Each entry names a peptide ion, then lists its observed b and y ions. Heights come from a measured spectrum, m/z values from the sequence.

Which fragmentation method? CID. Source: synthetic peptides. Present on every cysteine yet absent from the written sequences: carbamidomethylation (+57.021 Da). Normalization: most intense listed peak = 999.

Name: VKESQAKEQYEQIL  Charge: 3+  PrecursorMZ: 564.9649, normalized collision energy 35
245.19	21	y2
514.77	21	b9^2
596.30	21	b10^2
660.83	51	b11^2
724.85	412	b12^2
781.40	999	b13^2

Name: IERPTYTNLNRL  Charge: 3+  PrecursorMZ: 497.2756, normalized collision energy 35
200.12	61	b3^2
243.13	122	b2
258.17	82	y4^2
288.20	41	y2
299.17	61	b5^2
315.19	184	y5^2
365.71	489	y6^2
380.70	224	b6^2
399.24	163	b3
402.25	999	y3
431.23	958	b7^2
447.25	265	y7^2
488.25	734	b8^2
515.33	754	y4
544.79	958	b9^2
546.30	143	y9^2
597.34	224	b5
601.81	41	b10^2
624.35	673	y10^2
629.37	877	y5
679.86	428	b11^2
688.87	428	y11^2
730.42	184	y6
760.40	408	b6
861.45	163	b7
975.49	143	b8

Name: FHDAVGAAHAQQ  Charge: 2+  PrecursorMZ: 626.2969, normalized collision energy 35
275.14	20	y2
285.13	569	b2
346.17	40	y3
400.16	230	b3
453.71	30	b9^2
471.20	220	b4
483.23	160	y4
484.23	40	y10^2
489.23	40	b10^2
552.76	260	y11^2
553.26	999	b11^2
554.27	190	y5
570.27	609	b5
682.33	809	y7
698.33	150	b7
769.36	150	b8
781.40	300	y8
852.43	300	y9
906.42	150	b9
967.46	879	y10
977.46	160	b10
1105.52	130	b11